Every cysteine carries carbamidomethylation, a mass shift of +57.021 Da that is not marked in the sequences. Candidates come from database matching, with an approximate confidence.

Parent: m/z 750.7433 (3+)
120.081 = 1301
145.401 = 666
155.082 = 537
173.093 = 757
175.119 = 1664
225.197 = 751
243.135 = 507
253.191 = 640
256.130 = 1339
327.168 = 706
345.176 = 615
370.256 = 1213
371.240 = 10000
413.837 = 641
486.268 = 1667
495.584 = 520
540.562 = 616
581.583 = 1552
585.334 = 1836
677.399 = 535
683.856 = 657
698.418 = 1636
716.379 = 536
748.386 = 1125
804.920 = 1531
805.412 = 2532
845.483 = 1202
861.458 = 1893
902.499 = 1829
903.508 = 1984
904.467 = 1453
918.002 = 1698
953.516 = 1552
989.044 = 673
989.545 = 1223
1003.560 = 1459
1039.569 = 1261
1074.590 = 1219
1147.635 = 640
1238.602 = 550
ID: ATTAALLLEAQAATGFLVDPVR, carrying a sodium ion in place of a proton (+21.982 Da) at an undetermined site 90%
Neutral mass: 2249.208 Da
Fragment annotation:
371.24,y(3)
903.51,y(8) 13C
861.46,y(16)++
585.33,y(5)
902.50,y(8)
918.00,y(17)++
486.27,y(4)
175.12,y(1)
698.42,y(6)
953.52,y(18)++
804.92,y(15)++
1003.56,y(9)
256.13,b(3)-H2O
120.08,imm F
1039.57,y(20)++
989.55,y(19)++ 13C
1074.59,y(10)
845.48,y(7)
748.39,y(14)++
173.09,b(2)
327.17,b(4)-H2O
989.04,y(19)++
345.18,b(4)
155.08,b(2)-H2O

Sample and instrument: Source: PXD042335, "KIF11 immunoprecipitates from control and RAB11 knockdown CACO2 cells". The sample material stems from Homo sapiens. Conditions of this sample: strain: Caco2; material: cell lysate immunoprecipitate; genotype: control; treatment: anti-KIF11 immunoprecipitation. The protease used was trypsin. The spectra come from Q Exactive HF, and fragmentation was by HCD.